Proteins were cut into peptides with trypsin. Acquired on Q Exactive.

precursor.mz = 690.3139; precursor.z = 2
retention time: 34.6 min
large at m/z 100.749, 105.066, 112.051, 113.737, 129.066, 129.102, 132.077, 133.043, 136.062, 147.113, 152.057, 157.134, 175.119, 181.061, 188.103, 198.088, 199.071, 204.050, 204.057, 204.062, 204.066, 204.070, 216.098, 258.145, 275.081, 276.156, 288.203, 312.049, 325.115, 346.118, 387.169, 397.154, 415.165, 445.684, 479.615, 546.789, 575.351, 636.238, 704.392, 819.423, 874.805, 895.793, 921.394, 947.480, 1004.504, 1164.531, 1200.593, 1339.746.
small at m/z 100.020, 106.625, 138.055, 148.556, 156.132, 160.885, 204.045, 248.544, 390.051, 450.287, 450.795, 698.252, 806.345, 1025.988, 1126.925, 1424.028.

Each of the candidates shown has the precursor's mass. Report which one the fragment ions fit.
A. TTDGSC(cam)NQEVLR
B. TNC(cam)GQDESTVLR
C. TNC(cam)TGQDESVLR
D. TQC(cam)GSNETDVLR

Answer: B
Matches (b and y ions) = 2 for A, 9 for B, 5 for C and 2 for D.

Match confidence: confident
Annotated peaks:
* 133.043 = immonium C(cam)
* 175.119 = y1
* 188.103 = a2
* 198.088 = b2-H2O
* 199.071 = b2-NH3
* 216.098 = b2
* 288.203 = y2
* 346.118 = int(C(cam)GQ)
* 575.351 = y5
* 704.392 = y6
* 819.423 = y7
* 947.480 = y8
* 1004.504 = y9
* 1164.531 = y10